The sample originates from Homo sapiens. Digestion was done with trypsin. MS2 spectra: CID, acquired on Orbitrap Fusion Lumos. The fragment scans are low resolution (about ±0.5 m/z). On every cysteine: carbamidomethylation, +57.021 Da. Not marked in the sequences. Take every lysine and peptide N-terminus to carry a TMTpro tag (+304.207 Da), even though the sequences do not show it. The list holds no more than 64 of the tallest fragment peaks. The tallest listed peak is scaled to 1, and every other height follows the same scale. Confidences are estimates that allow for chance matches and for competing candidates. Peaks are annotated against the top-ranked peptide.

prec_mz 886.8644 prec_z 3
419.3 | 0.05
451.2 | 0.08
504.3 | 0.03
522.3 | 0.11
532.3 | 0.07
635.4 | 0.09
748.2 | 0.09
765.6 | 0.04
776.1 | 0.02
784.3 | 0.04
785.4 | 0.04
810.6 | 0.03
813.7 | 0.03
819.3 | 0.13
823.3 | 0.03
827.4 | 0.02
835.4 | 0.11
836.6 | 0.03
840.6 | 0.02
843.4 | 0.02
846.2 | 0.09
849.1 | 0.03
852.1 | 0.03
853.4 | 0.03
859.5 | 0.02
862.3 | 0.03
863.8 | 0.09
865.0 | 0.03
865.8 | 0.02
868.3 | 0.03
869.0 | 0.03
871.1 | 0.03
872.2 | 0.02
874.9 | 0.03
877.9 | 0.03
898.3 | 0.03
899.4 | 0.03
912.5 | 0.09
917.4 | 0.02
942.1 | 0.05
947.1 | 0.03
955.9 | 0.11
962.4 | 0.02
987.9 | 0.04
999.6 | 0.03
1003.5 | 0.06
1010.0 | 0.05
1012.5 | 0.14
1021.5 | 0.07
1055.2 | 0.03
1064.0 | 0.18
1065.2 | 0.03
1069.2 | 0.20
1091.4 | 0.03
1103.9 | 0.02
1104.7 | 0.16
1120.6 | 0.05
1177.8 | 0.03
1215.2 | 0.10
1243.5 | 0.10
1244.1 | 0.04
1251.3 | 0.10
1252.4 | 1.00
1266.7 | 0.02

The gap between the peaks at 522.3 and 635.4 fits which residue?
The spacing comes out at 113.1. That corresponds to leucine or isoleucine (L/I), residue mass 113.1.

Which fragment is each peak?
mz,ion
451.2,y1 +K
522.3,y2 +A
635.4,y3 +L
1021.5,y6 +WSL
849.1,y9²⁺ +ENK
942.1,y11²⁺ +SV
1064.0,y13²⁺ +PF
1120.6,y14²⁺ +L
419.3,b1 +N
532.3,b2 +L
819.3,b9²⁺
912.5,b10²⁺ +W
955.9,b11²⁺ +S
1012.5,b12²⁺ +L
1069.2,b13²⁺ +L
1104.7,b14²⁺ +A
835.4,y5 or a5

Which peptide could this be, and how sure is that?
* NLPFSVENKWSLLAK 99%

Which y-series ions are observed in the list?
y1, y2, y3, y6, y9, y11, y13 and y14.

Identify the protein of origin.
Cytochrome c oxidase subunit 7C, mitochondrial (COX7C, P15954), residues 26 to 40.

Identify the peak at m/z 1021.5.
At m/z 1021.5: y6, corresponding to the last 6 residues (WSLLAK), charge 1+.

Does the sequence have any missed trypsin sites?
The peptide has 1, after K9.